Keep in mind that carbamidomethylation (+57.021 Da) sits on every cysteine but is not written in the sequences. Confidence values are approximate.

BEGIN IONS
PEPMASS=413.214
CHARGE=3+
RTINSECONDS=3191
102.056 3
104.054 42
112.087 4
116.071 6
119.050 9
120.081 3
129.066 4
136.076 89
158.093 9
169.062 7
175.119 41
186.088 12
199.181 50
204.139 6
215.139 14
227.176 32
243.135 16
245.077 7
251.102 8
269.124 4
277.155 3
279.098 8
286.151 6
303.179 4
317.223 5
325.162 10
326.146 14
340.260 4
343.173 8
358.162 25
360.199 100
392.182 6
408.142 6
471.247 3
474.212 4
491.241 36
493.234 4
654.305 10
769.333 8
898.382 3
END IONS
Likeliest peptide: LILEDYMGQR
Conf.: almost certain, 99%
Elemental formula: C54H88N14O17S
Matched intensity: 87%
Neutral mass: 1236.620 Da
Matched peaks:
| m/z | ion |
|---|---|
| 360.199 | y3+ |
| 136.076 | immonium Y |
| 199.181 | a2+ |
| 104.054 | immonium M |
| 175.119 | y1+ |
| 491.241 | y4+ |
| 227.176 | b2+ |
| 358.162 | internal LED |
| 243.135 | internal LE |
| 215.139 | internal LE-CO |
| 186.088 | internal GQ |
| 654.305 | y5+ |
| 158.093 | y1-NH3+ |
| 279.098 | internal DY |
| 769.333 | y6+ |
| 343.173 | y3-NH3+ |
| 251.102 | internal DY-CO |
| 245.077 | internal ED |
| 408.142 | internal EDY |
| 286.151 | y2-NH3+ |
| 303.179 | y2+ |
| 340.260 | b3+ |
| 474.212 | y4-NH3+ |
| 112.087 | immonium R-NH3 |
| 898.382 | y7+ |
| 102.056 | immonium E |
| 471.247 | internal ILED |

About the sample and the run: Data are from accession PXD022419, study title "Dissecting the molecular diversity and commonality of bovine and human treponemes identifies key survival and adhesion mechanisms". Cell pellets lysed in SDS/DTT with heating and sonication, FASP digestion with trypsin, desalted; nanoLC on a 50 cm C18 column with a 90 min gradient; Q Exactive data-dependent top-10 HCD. Experimental condition: material: cell pellet. The proteins were cleaved with trypsin. Measured on Q Exactive.